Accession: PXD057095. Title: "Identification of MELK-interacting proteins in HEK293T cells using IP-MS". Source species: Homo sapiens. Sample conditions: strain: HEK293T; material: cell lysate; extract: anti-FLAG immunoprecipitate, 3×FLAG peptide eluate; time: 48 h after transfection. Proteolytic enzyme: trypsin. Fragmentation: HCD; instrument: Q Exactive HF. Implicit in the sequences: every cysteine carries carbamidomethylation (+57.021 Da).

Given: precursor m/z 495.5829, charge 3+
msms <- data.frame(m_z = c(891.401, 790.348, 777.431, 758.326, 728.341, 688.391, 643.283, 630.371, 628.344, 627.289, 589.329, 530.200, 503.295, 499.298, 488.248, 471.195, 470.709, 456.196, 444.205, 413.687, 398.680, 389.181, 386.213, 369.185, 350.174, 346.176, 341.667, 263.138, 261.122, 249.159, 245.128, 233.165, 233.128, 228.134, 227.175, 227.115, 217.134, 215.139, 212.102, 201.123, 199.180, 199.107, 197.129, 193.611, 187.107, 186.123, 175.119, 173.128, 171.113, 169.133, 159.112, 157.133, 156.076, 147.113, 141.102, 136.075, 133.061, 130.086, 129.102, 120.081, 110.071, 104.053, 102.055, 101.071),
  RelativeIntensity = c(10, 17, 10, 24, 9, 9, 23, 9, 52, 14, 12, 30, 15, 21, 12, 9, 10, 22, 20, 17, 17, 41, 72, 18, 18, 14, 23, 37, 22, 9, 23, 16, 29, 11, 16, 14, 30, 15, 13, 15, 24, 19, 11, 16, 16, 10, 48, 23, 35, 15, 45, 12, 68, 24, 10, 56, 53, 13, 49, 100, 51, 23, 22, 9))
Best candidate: FLHDNMVEIPNR [near certain, 99%]
Chemical formula: C65H101N19O19S | Matched intensity: 31% | Taxon: Homo sapiens | Neutral mass: 1483.727 Da | Order not shown by the fragments: F1-N5, P10-N11
Identified fragments: {"102.055": "immonium E", "104.053": "immonium M", "110.071": "immonium H", "120.081": "immonium F", "175.119": "y1+", "193.611": "y3++", "233.165": "a2+", "369.185": "y3-NH3+", "386.213": "y3+", "499.298": "y4+", "627.289": "b5+", "628.344": "y5+", "758.326": "b6+"}